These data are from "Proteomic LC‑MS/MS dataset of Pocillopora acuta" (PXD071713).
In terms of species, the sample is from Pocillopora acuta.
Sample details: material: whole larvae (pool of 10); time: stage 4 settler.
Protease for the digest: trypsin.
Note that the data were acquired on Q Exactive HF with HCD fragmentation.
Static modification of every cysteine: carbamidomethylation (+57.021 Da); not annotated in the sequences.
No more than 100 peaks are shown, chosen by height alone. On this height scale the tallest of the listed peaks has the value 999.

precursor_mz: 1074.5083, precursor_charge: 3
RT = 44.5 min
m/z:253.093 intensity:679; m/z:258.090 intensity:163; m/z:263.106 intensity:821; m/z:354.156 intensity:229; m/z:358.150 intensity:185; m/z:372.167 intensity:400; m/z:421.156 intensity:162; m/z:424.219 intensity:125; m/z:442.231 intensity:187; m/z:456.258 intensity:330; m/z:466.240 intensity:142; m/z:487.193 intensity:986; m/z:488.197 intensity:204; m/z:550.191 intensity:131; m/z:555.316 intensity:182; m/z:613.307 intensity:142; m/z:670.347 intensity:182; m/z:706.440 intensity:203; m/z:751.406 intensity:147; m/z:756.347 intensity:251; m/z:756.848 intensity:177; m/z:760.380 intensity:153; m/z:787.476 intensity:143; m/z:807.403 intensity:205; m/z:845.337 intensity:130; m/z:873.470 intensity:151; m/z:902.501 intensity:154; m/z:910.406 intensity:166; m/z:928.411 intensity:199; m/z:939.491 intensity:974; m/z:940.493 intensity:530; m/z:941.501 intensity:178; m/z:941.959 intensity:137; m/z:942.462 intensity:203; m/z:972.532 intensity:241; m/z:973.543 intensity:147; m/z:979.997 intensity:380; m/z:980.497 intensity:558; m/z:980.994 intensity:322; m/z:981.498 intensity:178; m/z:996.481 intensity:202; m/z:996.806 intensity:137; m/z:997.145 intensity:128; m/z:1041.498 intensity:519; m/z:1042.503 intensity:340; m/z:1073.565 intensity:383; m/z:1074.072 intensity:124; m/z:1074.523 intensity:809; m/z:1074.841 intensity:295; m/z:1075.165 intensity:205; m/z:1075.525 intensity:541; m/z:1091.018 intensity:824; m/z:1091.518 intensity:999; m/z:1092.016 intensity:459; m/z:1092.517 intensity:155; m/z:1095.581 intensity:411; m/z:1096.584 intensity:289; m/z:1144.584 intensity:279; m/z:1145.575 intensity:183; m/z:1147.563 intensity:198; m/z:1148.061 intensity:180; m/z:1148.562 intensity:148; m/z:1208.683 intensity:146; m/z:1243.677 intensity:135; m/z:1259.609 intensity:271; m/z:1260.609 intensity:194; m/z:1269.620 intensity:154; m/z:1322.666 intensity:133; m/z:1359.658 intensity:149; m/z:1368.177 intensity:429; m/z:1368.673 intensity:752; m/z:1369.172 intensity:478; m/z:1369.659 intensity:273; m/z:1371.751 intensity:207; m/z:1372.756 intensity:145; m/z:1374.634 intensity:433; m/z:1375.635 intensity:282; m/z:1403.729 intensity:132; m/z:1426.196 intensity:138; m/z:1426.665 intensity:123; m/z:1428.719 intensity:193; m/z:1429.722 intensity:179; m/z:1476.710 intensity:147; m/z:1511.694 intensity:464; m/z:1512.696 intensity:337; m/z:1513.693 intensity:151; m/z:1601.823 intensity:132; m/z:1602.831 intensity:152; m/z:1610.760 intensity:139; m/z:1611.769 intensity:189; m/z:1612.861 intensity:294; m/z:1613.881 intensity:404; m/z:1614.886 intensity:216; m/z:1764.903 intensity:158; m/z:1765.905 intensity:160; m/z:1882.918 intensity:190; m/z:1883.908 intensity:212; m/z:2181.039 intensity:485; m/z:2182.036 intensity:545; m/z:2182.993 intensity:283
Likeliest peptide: SFHDPTGSVIPGSLSEVHDDGDVLFFGSFR
Confidence in the match: 99%
Other candidates: n/a
Chemical formula: C145H209N37O47
Monoisotopic mass: 3220.5102 Da
Error: -2.2 ppm
Measured neutral mass: 3220.503 Da
Order not shown by the fragments: S1-F2, P5-V9, P11-E16, G21-D22, G27-R30
Annotated peaks:
  466.240 y(4)
  613.307 y(5)
  760.380 y(6)
  873.470 y(7)
  972.532 y(8)
  1144.584 y(10)
  1259.609 y(11)
  1374.634 y(12)
  1511.694 y(13)
  756.347 y(13)(2+)
  1610.760 y(14)
  2181.039 y(20)
  1091.018 y(20)(2+)
  1147.563 y(21)(2+)
  1368.177 y(26)(2+)
  996.481 y(28)(3+)
  372.167 b(3)
  487.193 b(4)
  928.411 b(9)
  1041.498 b(10)
  1611.769 b(16)
  354.156 b(3)-H2O
  910.406 b(9)-H2O
  442.231 internal PTGSV
  555.316 internal PTGSVI
  488.197 b(4) iso1
  756.848 y(13)(2+) iso1
  973.543 y(8) iso1
  1042.503 b(10) iso1
  1091.518 y(20)(2+) iso1
  1092.016 y(20)(2+) iso2
  1092.517 y(20)(2+) iso3
  1148.061 y(21)(2+) iso1
  1148.562 y(21)(2+) iso2
  1260.609 y(11) iso1
  1368.673 y(26)(2+) iso1
  1369.172 y(26)(2+) iso2
  1375.635 y(12) iso1
  1512.696 y(13) iso1
  1513.693 y(13) iso2
  2182.036 y(20) iso1